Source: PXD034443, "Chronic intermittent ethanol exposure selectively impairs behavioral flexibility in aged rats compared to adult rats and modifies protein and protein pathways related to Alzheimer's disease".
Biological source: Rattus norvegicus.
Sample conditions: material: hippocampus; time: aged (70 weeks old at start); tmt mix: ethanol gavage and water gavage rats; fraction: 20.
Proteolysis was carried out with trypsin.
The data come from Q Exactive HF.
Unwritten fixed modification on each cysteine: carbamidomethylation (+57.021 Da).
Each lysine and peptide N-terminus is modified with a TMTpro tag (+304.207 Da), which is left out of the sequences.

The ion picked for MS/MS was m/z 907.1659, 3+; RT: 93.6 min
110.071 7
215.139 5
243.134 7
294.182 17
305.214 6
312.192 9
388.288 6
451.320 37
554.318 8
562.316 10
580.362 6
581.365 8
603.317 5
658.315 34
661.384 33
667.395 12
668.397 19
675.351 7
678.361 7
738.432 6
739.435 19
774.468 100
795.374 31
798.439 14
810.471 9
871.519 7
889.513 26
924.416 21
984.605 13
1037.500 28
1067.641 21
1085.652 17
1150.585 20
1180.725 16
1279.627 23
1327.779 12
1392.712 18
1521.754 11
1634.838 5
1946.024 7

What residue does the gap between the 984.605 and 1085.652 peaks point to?
Observed 101.047, residue mass 101.048, matched to threonine (T).

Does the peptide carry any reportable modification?
Nope.

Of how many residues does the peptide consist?
20 residues.

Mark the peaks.
658.32 is y5, 795.37 is y6, 924.42 is y7, 1037.50 is y8, 1150.59 is y9, 1279.63 is y10, 1392.71 is y11, 1521.75 is y12, 1634.84 is y13, 1946.02 is y16, 562.32 is b2, 661.38 is b3, 774.47 is b4, 871.52 is b5, 984.61 is b6, 1085.65 is b7, 1327.78 is b9, 1067.64 is b7-H2O, 1180.73 is b8-H2O, 215.14 is internal LT, 243.13 is internal LE, 294.18 is internal PLT-H2O, 312.19 is internal PLT, 554.32 is internal PLTLE, 110.07 is H immonium, 305.21 is whole tag

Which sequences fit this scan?
QEVLPLTLELEILEHPQEER [very strong, 99%]

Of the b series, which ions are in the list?
b2, b3, b4, b5, b6, b7 and b9.

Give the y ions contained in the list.
y5, y6, y7, y8, y9, y10, y11, y12, y13 and y16.

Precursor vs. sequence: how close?
The expected m/z is 907.1661, making the error -0.2 ppm.